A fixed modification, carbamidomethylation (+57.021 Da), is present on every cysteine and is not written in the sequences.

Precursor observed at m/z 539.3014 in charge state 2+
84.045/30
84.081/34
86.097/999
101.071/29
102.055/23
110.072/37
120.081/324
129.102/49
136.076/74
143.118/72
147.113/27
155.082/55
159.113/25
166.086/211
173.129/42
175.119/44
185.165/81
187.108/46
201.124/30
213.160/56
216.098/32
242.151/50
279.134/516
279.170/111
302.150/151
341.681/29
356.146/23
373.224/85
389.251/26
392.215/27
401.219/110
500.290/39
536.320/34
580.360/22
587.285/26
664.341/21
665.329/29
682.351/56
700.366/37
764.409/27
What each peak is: y1 166.086; y2 279.170; b2 242.151; b7 700.366; b7-18 682.351; int(VS-28) 159.113; int(VL-28) 185.165; int(VS) 187.108; int(VL) 213.160; int(NT) 216.098; imm Q-17 84.045; imm L/I 86.097; imm Q 101.071; imm F 120.081
Top hit: IQNTGVSVLF
Assignment confidence: 65%
Neutral mass: 1076.588 Da

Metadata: The enzyme used for digestion was trypsin. Fragmentation: HCD; instrument: Q Exactive.